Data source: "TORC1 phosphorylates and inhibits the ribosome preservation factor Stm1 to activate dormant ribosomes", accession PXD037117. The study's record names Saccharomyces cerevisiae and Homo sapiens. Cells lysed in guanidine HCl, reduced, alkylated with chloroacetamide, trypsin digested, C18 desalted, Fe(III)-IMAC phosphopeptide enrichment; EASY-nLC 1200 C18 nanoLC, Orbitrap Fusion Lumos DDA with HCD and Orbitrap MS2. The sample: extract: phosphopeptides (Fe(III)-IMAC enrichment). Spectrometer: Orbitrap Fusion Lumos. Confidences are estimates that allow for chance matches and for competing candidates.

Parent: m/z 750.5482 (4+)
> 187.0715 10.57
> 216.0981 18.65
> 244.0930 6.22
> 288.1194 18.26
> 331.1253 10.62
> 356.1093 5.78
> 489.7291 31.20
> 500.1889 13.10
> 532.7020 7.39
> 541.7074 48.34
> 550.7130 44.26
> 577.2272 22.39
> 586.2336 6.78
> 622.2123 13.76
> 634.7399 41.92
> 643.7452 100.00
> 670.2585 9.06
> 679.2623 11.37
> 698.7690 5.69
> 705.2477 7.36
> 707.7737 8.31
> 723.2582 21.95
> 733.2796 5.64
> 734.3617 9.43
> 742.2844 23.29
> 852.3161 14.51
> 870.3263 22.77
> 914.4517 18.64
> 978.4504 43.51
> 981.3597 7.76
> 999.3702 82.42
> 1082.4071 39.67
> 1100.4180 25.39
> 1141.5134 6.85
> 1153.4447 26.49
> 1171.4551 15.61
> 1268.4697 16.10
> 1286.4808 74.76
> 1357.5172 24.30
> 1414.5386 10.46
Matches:
1. (ac)-S(ph)DEEHTFETADAGSSATYPM(ox)QC(cam)SALR | 0.98
Modifications: acetylation on the N-terminus, phosphorylation on S1, oxidation on M20 and carbamidomethylation on C22
Chemical formula: C119H180N33O52PS2
Monoisotopic mass: 2998.1634 Da
Share of listed intensity explained: 72%
Neutral mass: 2998.164 Da
Order taken from the database: S1-T17, P19-M20, Q21-R26
Fragment annotation: y6 at 734.3617 | y8 +PM(ox) at 978.4504 | y8(2+) at 489.7291 | y9 +Y at 1141.5134 | y8-CH4SO at 914.4517 | b3-H3PO4 at 356.1093 | b5-H3PO4 at 622.2123 | b6-H3PO4 at 723.2582 | b7-H3PO4 at 870.3263 | b8-H3PO4 at 999.3702 | b8-H3PO4(2+) at 500.1889 | b9-H3PO4 at 1100.4180 | b9-H3PO4(2+) at 550.7130 | b10-H3PO4 at 1171.4551 | b10-H3PO4(2+) at 586.2336 | b11-H3PO4 at 1286.4808 | b11-H3PO4(2+) at 643.7452 | b12-H3PO4 at 1357.5172 | b12-H3PO4(2+) at 679.2623 | b13-H3PO4 at 1414.5386 | b13-H3PO4(2+) at 707.7737 | b22-H2O(2+) at 1268.4697 | internal AD at 187.0715 | internal AGS at 216.0981 | internal DAG at 244.0930 | internal TAD at 288.1194 | internal DAGS at 331.1253